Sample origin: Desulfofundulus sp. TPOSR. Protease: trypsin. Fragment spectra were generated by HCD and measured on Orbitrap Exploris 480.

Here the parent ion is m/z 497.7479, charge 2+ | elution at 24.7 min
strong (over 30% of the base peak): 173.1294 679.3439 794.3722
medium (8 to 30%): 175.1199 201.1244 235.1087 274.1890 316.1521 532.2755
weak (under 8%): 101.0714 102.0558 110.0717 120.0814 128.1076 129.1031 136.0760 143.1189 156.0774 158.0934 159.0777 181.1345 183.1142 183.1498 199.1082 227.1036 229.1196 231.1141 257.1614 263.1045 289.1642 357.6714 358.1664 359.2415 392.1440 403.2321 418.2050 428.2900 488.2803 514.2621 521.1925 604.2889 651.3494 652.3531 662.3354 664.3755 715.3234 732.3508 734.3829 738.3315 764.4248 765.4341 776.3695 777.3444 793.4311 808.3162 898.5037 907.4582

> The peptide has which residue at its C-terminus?
Residue: arginine (R).

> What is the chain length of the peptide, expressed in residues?
Residue count: 8.

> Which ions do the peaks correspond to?
- y1, 175.1199
- y2, 274.1890
- y3, 403.2321
- y4, 532.2755
- y5, 679.3439
- y6, 794.3722
- y7, 907.4582
- b2, 201.1244
- b3, 316.1521
- y1-NH3, 158.0934
- y2-NH3, 257.1614
- y4-H2O, 514.2621
- y6-NH3, 777.3444
- b2-H2O, 183.1142
- a2, 173.1294
- internal LD, 229.1196
- internal DF-CO, 235.1087
- internal DF, 263.1045
- internal DFEE, 521.1925
- immonium E, 102.0558
- immonium F, 120.0814

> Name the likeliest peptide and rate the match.
SLDFEEVR
Confidence: 0.99